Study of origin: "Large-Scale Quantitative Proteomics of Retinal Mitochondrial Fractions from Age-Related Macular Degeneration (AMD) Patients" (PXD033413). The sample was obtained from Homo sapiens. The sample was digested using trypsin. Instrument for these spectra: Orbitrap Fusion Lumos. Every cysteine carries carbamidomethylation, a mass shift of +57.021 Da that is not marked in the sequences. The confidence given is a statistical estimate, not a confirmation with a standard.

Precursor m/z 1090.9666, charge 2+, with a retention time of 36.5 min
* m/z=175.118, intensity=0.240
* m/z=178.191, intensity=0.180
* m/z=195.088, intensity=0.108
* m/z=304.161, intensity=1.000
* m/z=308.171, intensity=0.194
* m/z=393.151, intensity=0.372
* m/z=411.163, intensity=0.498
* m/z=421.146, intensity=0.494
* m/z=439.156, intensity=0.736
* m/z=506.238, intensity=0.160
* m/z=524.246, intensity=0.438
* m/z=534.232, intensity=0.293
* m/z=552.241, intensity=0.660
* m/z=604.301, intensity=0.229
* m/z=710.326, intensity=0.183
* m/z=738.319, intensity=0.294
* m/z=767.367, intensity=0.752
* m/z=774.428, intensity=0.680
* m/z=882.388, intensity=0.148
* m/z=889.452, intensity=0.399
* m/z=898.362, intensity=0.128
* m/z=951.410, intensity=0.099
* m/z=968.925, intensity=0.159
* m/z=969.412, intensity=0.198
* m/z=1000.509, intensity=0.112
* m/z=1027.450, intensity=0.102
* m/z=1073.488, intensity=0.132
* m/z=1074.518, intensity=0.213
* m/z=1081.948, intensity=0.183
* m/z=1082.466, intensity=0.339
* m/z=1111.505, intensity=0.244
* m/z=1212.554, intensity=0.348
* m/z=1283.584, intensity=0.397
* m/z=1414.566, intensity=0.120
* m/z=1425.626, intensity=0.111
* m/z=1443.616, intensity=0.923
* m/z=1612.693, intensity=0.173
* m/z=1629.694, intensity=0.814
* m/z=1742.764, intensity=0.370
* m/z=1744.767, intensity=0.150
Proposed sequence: EDGHLWCATTQDYGKDER [high, 99%]
Modified residues: only the fixed ones
Monoisotopic mass: 2179.9229 Da
Precursor error: -1.9 ppm
Matched intensity: 75%
Bonds covered: 12 of 17
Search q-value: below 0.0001
From protein: C-type mannose receptor 2 (MRC2, Q9UBG0)
Residues: 207-224
Taxon: Homo sapiens
Annotated peaks:
* m/z=175.118, intensity=0.240, label=y1
* m/z=178.191, intensity=0.180, label=none
* m/z=195.088, intensity=0.108, label=int. GH
* m/z=304.161, intensity=1.000, label=y2
* m/z=308.171, intensity=0.194, label=int. GHL
* m/z=393.151, intensity=0.372, label=none
* m/z=411.163, intensity=0.498, label=a4
* m/z=421.146, intensity=0.494, label=b4-H2O
* m/z=439.156, intensity=0.736, label=b4
* m/z=506.238, intensity=0.160, label=none
* m/z=524.246, intensity=0.438, label=a5
* m/z=534.232, intensity=0.293, label=b5-H2O
* m/z=552.241, intensity=0.660, label=b5
* m/z=604.301, intensity=0.229, label=y5
* m/z=710.326, intensity=0.183, label=a6
* m/z=738.319, intensity=0.294, label=b6
* m/z=767.367, intensity=0.752, label=y6
* m/z=774.428, intensity=0.680, label=none
* m/z=882.388, intensity=0.148, label=y7
* m/z=889.452, intensity=0.399, label=none
* m/z=898.362, intensity=0.128, label=none
* m/z=951.410, intensity=0.099, label=none
* m/z=968.925, intensity=0.159, label=y16++
* m/z=969.412, intensity=0.198, label=none
* m/z=1000.509, intensity=0.112, label=none
* m/z=1027.450, intensity=0.102, label=none
* m/z=1073.488, intensity=0.132, label=none
* m/z=1074.518, intensity=0.213, label=none
* m/z=1081.948, intensity=0.183, label=none
* m/z=1082.466, intensity=0.339, label=p-NH3++
* m/z=1111.505, intensity=0.244, label=y9
* m/z=1212.554, intensity=0.348, label=y10
* m/z=1283.584, intensity=0.397, label=y11
* m/z=1414.566, intensity=0.120, label=b12
* m/z=1425.626, intensity=0.111, label=none
* m/z=1443.616, intensity=0.923, label=y12
* m/z=1612.693, intensity=0.173, label=none
* m/z=1629.694, intensity=0.814, label=y13
* m/z=1742.764, intensity=0.370, label=y14
* m/z=1744.767, intensity=0.150, label=none